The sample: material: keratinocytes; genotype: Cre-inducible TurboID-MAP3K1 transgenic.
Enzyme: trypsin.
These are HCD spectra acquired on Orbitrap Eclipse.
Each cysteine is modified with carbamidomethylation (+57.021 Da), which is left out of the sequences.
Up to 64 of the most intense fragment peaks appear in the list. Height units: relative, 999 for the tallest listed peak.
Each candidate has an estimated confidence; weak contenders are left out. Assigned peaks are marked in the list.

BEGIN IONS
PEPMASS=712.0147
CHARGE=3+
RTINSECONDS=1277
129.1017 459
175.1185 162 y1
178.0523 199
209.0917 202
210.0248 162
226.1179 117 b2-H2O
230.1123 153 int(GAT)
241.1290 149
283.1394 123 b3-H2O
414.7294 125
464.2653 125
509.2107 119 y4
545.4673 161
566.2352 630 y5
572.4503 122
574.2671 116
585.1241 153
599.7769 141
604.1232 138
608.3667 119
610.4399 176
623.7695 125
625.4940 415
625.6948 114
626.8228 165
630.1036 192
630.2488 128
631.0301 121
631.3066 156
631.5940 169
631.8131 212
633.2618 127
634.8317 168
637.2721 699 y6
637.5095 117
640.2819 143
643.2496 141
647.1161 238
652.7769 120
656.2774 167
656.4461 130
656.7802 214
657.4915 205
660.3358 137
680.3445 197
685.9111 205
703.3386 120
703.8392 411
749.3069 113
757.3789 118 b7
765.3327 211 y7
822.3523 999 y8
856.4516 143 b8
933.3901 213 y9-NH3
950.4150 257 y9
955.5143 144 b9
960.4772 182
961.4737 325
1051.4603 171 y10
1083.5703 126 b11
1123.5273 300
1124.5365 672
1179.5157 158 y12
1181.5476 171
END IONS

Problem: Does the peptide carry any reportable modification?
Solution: No, none.

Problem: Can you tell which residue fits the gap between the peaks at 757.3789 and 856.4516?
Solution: Difference 99.0727, in line with valine (V) (residue mass 99.0684).

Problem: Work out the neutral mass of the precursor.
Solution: 2133.022 Da. Working: subtract the proton mass 1.00728 from the m/z, then multiply by 3.

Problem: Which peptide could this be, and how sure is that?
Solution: KDGNKVDVVGATQGQAGSCSR
Match probability: 99%

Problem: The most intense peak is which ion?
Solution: m/z: 822.3523 | Ion: y8 | Description: the last 8 residues (GQAGSCSR), charge 1+

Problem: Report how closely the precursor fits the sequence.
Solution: The calculated m/z is 712.0150, so the error is -0.5 ppm.

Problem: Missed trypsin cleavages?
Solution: 2, after K1 and K5.

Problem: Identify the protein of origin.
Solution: Eukaryotic translation initiation factor 4B (Eif4b, Q8BGD9), residues 525 to 545.